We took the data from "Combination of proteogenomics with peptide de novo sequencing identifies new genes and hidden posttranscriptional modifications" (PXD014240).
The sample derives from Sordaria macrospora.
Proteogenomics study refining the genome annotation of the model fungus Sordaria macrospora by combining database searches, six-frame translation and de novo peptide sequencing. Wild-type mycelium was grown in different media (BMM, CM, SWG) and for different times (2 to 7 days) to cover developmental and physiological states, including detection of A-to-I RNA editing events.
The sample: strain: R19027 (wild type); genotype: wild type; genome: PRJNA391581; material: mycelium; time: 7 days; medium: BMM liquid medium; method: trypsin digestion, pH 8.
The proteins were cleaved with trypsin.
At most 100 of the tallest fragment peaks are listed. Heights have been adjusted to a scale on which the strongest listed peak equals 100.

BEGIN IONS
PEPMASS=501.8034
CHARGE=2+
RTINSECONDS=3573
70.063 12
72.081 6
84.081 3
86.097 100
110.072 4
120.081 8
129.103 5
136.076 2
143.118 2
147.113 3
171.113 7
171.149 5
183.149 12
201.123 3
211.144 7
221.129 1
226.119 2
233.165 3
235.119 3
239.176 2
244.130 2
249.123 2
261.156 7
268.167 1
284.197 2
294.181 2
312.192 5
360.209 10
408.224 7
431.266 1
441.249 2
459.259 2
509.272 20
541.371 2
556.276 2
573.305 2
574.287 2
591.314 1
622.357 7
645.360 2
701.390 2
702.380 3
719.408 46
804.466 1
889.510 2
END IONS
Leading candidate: LGIPITFNK, probability 0.99
PTMs: none | Molecular formula: C48H79N11O12 | Intensity explained: 86% | Cleavages seen: 8 of 8 | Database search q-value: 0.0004 | Protein: Uncharacterized protein (SMACR_07760, A0A8S8ZPT6) | Protein positions: 142-150 | Residues the ladder does not order: none
Annotation:
m/z 70.063: P immonium
m/z 84.081: K-NH3 immonium
m/z 86.097: L/I immonium
m/z 120.081: F immonium
m/z 129.103: y1-H2O
m/z 143.118: a2
m/z 147.113: y1
m/z 171.113: b2
m/z 183.149: internal IP-CO
m/z 211.144: internal IP
m/z 221.129: internal TF-CO
m/z 244.130: y2-NH3
m/z 249.123: internal TF
m/z 261.156: y2
m/z 268.167: internal GIP
m/z 284.197: b3
m/z 294.181: internal PIT-H2O
m/z 312.192: internal PIT
m/z 360.209: y6++
m/z 408.224: y3
m/z 459.259: internal PITF
m/z 509.272: y4
m/z 573.305: internal PITFN
m/z 622.357: y5
m/z 702.380: y6-NH3
m/z 719.408: y6
m/z 889.510: y8